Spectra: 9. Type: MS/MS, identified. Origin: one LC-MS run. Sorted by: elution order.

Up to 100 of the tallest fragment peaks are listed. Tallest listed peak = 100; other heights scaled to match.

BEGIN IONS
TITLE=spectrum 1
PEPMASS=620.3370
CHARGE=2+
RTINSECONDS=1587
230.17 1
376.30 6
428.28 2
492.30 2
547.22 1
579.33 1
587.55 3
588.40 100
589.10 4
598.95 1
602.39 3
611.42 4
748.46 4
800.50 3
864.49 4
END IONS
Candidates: {"[TMT6plex]-M[Oxidation]DSGLDK[TMT6plex]": "highly likely, 90%"}
Modified residues: a TMT 6/10/11-plex tag on the N-terminus, oxidation on M1 and a TMT 6/10/11-plex tag on K7
Chemical formula: C46[13C]8H92N10[15N]2O18S
Monoisotopic mass: 1238.6582 Da
Order taken from the database: M1-D2, G4-D6
Peak annotations: y1 = 376.30 | y5 = 748.46 | b6 = 864.49 | prec-H2O++ = 611.42 | y3-NH3 = 587.55 | b2 = 492.30 | b3 = 579.33

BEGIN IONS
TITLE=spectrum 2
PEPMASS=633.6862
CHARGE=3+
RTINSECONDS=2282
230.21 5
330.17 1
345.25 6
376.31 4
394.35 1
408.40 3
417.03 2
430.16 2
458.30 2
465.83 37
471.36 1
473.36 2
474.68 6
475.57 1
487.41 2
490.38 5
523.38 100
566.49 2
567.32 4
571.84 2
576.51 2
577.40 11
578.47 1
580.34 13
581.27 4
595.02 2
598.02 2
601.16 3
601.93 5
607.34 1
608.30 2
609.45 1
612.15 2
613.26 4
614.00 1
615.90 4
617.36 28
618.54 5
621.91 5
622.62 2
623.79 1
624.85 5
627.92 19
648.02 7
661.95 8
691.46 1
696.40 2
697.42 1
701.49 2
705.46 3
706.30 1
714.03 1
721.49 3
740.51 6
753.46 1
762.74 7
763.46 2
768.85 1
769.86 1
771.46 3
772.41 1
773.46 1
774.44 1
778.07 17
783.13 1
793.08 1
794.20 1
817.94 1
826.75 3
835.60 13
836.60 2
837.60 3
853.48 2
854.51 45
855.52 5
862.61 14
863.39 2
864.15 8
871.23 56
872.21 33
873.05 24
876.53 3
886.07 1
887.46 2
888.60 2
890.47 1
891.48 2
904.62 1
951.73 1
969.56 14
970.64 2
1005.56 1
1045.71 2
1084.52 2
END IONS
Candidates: {"[TMT6plex]-DIK[TMT6plex]DDNYSNK[TMT6plex]": "almost certain, 99%"}
Modified residues: a TMT 6/10/11-plex tag on the N-terminus, a TMT 6/10/11-plex tag on K3 and a TMT 6/10/11-plex tag on K10
Chemical formula: C74[13C]12H138N17[15N]3O27
Monoisotopic mass: 1898.0354 Da
Order taken from the database: none
Peak annotations: b5++ = 523.38 | y5 = 854.51 | b4++ = 465.83 | prec-H2O+++ = 627.92 | y9++ = 778.07 | y6 = 969.56 | b6++ = 580.34 | y3 = 577.40 | b7++ = 661.95 | b1 = 345.25 | y4 = 740.51 | y5 M+1 = 855.52 | y2 = 490.38 | y1 = 376.31 | b8++ = 705.46 | y8++ = 721.49 | b3++ = 408.40 | b2 = 458.30 | y6 M+1 = 970.64 | y3 M+1 = 578.47

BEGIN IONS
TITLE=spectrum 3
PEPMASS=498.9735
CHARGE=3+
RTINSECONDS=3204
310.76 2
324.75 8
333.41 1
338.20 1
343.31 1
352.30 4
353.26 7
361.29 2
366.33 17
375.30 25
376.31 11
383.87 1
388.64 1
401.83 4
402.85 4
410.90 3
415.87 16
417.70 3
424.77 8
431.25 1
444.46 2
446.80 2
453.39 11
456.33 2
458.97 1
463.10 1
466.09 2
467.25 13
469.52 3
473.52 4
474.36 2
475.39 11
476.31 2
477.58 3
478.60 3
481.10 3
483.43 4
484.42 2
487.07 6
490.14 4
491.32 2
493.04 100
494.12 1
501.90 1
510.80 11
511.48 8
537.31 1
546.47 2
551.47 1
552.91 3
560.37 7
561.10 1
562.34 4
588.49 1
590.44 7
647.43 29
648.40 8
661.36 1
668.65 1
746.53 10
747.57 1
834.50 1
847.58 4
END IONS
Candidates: {"[TMT6plex]-LPAHTVGDVK[TMT6plex]": "almost certain, 99%"}
Modified residues: a TMT 6/10/11-plex tag on the N-terminus and a TMT 6/10/11-plex tag on K10
Chemical formula: C62[13C]8H117N15[15N]2O18
Monoisotopic mass: 1493.8972 Da
Order taken from the database: L1-A3
Peak annotations: y4 = 647.43 | b5++ = 375.30 | b5-H2O++ = 366.33 | y1 = 376.31 | y2 = 475.39 | b7++ = 453.39 | b8++ = 510.80 | y5 = 746.53 | b3 = 511.48 | b9++ = 560.37 | y3 = 590.44 | a3 = 483.43 | y6 = 847.58 | y2 M+1 = 476.31 | y5 M+1 = 747.57

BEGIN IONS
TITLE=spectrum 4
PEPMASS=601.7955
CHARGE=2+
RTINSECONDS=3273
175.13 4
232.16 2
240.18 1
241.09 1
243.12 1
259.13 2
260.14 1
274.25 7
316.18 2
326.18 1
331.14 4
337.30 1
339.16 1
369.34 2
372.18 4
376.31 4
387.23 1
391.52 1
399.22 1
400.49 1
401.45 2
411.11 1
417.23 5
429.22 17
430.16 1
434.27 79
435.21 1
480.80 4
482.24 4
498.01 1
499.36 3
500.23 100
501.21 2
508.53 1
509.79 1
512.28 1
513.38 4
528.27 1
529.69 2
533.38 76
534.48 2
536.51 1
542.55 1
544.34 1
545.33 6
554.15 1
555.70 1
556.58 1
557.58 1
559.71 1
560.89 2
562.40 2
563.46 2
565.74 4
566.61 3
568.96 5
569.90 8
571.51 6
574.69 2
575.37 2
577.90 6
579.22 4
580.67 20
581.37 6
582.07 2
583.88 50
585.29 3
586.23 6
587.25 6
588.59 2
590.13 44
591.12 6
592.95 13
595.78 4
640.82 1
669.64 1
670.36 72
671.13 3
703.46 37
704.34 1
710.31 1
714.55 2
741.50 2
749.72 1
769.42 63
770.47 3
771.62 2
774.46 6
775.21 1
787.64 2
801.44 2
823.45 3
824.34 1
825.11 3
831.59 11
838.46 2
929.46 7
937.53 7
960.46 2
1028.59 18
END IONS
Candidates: {"[Acetyl]-AEEGAVAVC[Carbamidomethyl]VR": "almost certain, 99%"}
Modified residues: acetylation on the N-terminus and carbamidomethylation on C9
Chemical formula: C49H83N15O18S
Monoisotopic mass: 1201.5761 Da
Order taken from the database: V6-A7
Peak annotations: b5 = 500.23 | y3 = 434.27 | y4 = 533.38 | b7 = 670.36 | b8 = 769.42 | y6 = 703.46 | b10 = 1028.59 | b4 = 429.22 | prec-H2O++ = 592.95 | y8 = 831.59 | b9 = 929.46 | y2 = 274.25 | y7 = 774.46 | b6-H2O = 581.37 | y10++ = 545.33 | y3-NH3 = 417.23 | y1 = 175.13 | b3 = 372.18 | b5-H2O = 482.24 | y9++ = 480.80 | b8 M+1 = 770.47 | y4 M+1 = 534.48 | b5 M+1 = 501.21 | b4 M+1 = 430.16 | y6 M+1 = 704.34 | y3 M+1 = 435.21

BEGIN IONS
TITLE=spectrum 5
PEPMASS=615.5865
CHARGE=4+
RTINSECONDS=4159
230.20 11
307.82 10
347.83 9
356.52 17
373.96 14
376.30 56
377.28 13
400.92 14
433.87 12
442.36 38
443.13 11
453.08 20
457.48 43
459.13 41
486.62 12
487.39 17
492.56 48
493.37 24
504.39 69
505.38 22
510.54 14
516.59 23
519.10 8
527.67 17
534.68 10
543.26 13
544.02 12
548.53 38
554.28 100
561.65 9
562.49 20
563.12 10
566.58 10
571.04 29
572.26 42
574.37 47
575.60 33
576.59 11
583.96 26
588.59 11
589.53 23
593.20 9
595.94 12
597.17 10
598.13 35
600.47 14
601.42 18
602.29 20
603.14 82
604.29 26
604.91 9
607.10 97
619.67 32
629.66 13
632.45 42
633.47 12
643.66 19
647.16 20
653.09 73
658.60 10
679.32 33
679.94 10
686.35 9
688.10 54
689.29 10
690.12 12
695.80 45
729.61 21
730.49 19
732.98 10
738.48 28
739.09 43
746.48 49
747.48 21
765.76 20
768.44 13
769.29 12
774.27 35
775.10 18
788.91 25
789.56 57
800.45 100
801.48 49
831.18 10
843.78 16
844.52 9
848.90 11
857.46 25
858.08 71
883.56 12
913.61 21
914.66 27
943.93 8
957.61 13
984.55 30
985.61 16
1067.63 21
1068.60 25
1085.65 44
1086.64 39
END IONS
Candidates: {"[TMT6plex]-SWAPEIATHPSGLHNQQK[TMT6plex]": "almost certain, 99%"}
Modified residues: a TMT 6/10/11-plex tag on the N-terminus and a TMT 6/10/11-plex tag on K18
Chemical formula: C104[13C]8H173N29[15N]2O31
Monoisotopic mass: 2458.3123 Da
Order taken from the database: S1-A3, P4-E5, S11-L13
Peak annotations: y13+++ = 554.28 | b5 = 800.45 | y16+++ or b16+++ = 653.09 | y2 = 504.39 | y1 = 376.30 | y10++ = 688.10 | y4 = 746.48 | b5 M+1 = 801.48 | b3 = 574.37 | b8 = 1085.65 | b14+++ = 572.26 | y3 = 632.45 | y10+++ = 459.13 | y5++ = 442.36 | y12++ = 774.27 | y9++ = 619.67 | b7 = 984.55 | y8++ = 571.04 | y11++ = 738.48 | b15++ = 914.66 | b13++ = 788.91 | b14++ = 857.46 | y2 M+1 = 505.38 | y4 M+1 = 747.48 | b8-H2O = 1067.63 | b6 = 913.61 | y2-NH3 = 487.39 | b7 M+1 = 985.61 | y4++ = 373.96 | y1 M+1 = 377.28 | y3 M+1 = 633.47 | y5 = 883.56

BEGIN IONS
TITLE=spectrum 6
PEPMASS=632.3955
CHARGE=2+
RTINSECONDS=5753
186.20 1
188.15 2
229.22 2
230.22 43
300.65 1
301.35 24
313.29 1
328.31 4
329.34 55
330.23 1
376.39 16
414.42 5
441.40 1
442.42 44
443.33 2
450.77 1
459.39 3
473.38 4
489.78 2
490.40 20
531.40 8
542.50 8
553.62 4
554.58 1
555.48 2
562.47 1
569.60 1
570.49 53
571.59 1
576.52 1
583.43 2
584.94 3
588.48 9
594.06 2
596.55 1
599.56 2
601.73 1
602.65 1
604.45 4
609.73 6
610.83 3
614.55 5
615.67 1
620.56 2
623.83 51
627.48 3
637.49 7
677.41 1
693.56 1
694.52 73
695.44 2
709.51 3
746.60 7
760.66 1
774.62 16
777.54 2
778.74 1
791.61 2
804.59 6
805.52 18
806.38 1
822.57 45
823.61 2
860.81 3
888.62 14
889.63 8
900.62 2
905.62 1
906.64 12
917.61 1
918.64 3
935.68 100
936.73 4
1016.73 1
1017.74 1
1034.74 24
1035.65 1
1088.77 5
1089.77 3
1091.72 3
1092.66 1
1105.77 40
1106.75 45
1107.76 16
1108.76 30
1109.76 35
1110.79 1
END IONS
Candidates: {"[TMT6plex]-VLQGFNK[TMT6plex]": "almost certain, 99%"}
Modified residues: a TMT 6/10/11-plex tag on the N-terminus and a TMT 6/10/11-plex tag on K7
Chemical formula: C53[13C]8H100N12[15N]2O14
Monoisotopic mass: 1262.7753 Da
Order taken from the database: none
Peak annotations: y6 = 935.68 | y4 = 694.52 | b1 = 329.34 | b3 = 570.49 | prec-H2O++ = 623.83 | y5 = 822.57 | b2 = 442.42 | a1 = 301.35 | y2 = 490.40 | y5-NH3 = 805.52 | y1 = 376.39 | b5 = 774.62 | b6 = 888.62 | a3 = 542.50 | b6 M+1 = 889.63 | y3 = 637.49 | a5 = 746.60 | y5-H2O = 804.59 | a2 = 414.42 | y2-NH3 = 473.38 | y6 M+1 = 936.73 | y6-NH3 = 918.64 | b4 = 627.48 | a4 = 599.56 | y4 M+1 = 695.44 | y5 M+1 = 823.61 | b2 M+1 = 443.33 | b3 M+1 = 571.59 | y5-NH3 M+1 = 806.38

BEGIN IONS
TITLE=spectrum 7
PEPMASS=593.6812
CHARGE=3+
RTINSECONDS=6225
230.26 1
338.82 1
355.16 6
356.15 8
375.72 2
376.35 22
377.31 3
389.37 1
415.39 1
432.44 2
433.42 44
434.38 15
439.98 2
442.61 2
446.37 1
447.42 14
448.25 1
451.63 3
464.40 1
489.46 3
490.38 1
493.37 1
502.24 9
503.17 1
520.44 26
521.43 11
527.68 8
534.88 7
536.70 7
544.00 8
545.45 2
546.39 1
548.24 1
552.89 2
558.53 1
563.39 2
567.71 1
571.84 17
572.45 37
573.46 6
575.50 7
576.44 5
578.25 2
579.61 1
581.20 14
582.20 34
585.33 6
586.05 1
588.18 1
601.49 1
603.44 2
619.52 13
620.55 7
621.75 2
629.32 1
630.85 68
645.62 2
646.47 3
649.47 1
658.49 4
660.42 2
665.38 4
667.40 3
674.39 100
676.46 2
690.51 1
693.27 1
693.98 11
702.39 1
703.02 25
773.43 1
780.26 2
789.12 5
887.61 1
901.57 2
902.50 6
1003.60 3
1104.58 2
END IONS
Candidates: {"[TMT6plex]-GIVESSVTSAVSGK[TMT6plex]": "almost certain, 99%"}
Modified residues: a TMT 6/10/11-plex tag on the N-terminus and a TMT 6/10/11-plex tag on K14
Chemical formula: C71[13C]8H137N17[15N]2O26
Monoisotopic mass: 1778.0191 Da
Order taken from the database: G1-S6, T8-A10
Peak annotations: b11++ = 630.85 | y2 = 433.42 | y3 = 520.44 | y1 = 376.35 | b10-H2O++ = 571.84 | y2 M+1 = 434.38 | b10++ = 581.20 | y4 = 619.52 | y3 M+1 = 521.43 | b8++ or y3-H2O = 502.24 | y4 M+1 = 620.55 | y1 M+1 = 377.31 | y8++ = 489.46 | b7++ = 451.63 | y7++ = 439.98

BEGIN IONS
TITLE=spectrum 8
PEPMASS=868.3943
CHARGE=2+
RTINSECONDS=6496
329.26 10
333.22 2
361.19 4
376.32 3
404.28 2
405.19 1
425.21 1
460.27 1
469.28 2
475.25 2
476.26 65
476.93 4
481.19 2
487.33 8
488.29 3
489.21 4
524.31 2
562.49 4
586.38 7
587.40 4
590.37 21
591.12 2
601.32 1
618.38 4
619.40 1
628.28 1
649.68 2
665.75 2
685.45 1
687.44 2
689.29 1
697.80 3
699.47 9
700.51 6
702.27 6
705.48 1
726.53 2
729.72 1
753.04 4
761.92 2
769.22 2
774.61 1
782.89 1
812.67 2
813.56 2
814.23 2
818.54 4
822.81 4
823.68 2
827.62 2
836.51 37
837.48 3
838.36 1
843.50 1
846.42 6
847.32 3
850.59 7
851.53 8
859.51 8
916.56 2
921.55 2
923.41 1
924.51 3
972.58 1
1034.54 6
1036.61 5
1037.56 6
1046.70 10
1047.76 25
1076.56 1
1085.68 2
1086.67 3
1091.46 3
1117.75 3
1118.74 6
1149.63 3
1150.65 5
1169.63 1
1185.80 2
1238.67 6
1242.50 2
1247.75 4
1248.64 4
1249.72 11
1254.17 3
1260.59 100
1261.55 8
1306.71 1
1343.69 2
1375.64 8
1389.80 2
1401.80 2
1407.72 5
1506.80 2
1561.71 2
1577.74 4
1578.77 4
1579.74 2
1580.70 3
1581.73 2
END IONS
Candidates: {"[TMT6plex]-MDPSC[Carbamidomethyl]TIGFYC[Carbamidomethyl]R": "almost certain, 99%"}
Modified residues: a TMT 6/10/11-plex tag on the N-terminus, carbamidomethylation on C5 and carbamidomethylation on C11
Chemical formula: C71[13C]4H115N18[15N]O22S3
Monoisotopic mass: 1734.7731 Da
Order taken from the database: P3-I7, Y10-C11
Peak annotations: y10 = 1260.59 | b2 = 476.26 | prec-H2O++ = 859.51 | y10 M+1 = 1261.55 | y11 = 1375.64 | b7 = 1034.54 | b9 = 1238.67 | y5 = 702.27 | b1 = 361.19 | b8 = 1091.46 | y3-NH3 = 481.19 | b11 = 1561.71

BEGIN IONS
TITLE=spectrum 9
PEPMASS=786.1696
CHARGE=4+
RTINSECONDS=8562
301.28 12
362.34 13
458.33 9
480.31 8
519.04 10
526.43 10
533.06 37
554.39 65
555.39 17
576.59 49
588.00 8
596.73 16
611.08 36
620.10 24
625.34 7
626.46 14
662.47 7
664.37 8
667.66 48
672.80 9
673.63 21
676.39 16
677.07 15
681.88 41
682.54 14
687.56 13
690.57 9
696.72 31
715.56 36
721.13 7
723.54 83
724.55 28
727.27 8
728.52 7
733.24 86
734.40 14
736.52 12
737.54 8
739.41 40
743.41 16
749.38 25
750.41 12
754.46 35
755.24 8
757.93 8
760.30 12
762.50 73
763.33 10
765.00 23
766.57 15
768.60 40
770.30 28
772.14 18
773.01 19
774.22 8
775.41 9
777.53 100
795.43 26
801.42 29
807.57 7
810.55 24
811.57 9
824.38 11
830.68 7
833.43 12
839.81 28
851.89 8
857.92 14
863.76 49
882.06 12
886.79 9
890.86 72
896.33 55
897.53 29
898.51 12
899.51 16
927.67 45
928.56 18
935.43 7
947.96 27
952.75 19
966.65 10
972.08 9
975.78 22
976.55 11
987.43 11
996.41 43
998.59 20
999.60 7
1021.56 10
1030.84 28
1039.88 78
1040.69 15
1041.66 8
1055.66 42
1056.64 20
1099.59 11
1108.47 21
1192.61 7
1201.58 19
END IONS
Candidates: {"[TMT6plex]-APGVPEFHSSILVTDLGHGTSSPPAPVSR": "almost certain, 99%"}
Modified residues: a TMT 6/10/11-plex tag on the N-terminus
Chemical formula: C137[13C]4H222N37[15N]O43
Monoisotopic mass: 3140.6458 Da
Order taken from the database: P2-V4, P5-F7, V13-D15, P24-A25, P26-R29
Peak annotations: b12++ = 733.24 | y7 = 723.54 | y21++ = 1039.88 | b6-H2O = 762.50 | b15++ = 890.86 | b4 = 554.39 | y18++ = 896.33 | b9++ = 576.59 | y25+++ = 863.76 | b7 = 927.67 | y20++ = 996.41 | y11 = 1055.66 | y14++ = 681.88 | y15++ or y22+++ = 739.41 | b8++ = 533.06 | b19+++ = 715.56 | b18+++ = 696.72 | y9 = 897.53 | y7 M+1 = 724.55 | y17++ or b23+++ = 839.81 | b10++ = 620.10 | y8 = 810.55 | b17++ = 975.78 | y22++ = 1108.47 | y11 M+1 = 1056.64 | y10 = 998.59 | y19++ = 952.75 | b7 M+1 = 928.56 | b4 M+1 = 555.39 | y6 = 626.46 | y7++ = 362.34 | y9 M+1 = 898.51 | b1 = 301.28 | b17-H2O++ = 966.65 | a4 = 526.43 | b6-H2O M+1 = 763.33 | y4 = 458.33 | y8 M+1 = 811.57 | y13++ = 625.34 | y10 M+1 = 999.60 | y17-H2O++ = 830.68 | y12 = 1192.61

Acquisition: The sample material stems from Homo sapiens. Digestion protease: trypsin. MS instrument: Orbitrap Fusion Lumos | fragmentation: CID. Low-resolution MS/MS; allow 0.5 m/z on fragment masses.